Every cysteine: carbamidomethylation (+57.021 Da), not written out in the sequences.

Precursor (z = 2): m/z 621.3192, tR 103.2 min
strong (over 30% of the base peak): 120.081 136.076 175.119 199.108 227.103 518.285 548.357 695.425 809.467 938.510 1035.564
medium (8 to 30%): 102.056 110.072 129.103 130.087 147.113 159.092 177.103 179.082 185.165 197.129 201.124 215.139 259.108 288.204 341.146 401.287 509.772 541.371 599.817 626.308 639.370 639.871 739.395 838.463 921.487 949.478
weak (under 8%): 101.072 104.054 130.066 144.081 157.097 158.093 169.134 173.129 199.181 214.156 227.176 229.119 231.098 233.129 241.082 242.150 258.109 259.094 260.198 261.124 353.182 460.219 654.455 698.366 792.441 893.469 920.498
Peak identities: 102.056 -> imm E, 120.081 -> imm F, 136.076 -> imm Y, 158.093 -> y1-NH3, 175.119 -> y1, 179.082 -> a1, 199.108 -> internal PE-CO, 199.181 -> internal LL-CO, 227.103 -> internal PE, 227.176 -> internal LL, 288.204 -> y2, 341.146 -> internal PEN, 401.287 -> y3, 509.772 -> y8-NH3(2+), 518.285 -> y8(2+), 548.357 -> y4, 695.425 -> y5, 792.441 -> y6-NH3, 809.467 -> y6, 920.498 -> y7-H2O, 921.487 -> y7-NH3, 938.510 -> y7, 1035.564 -> y8
Possible identities:
1. (carb)-YPENFFLLR, firm, 99%
PTMs: carbamylation on the N-terminus; Chemical formula: C60H84N14O15; Theoretical neutral mass: 1240.6241 Da; Mass error: -0.2 ppm; Precursor neutral mass: 1240.624 Da; Stretches of unproven order: none

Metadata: The sample was prepared from Homo sapiens. Sample conditions: material: bladder tissue; method: LC-MS/MS, Q Exactive HF. The digest was prepared with trypsin. Spectra were acquired by HCD fragmentation.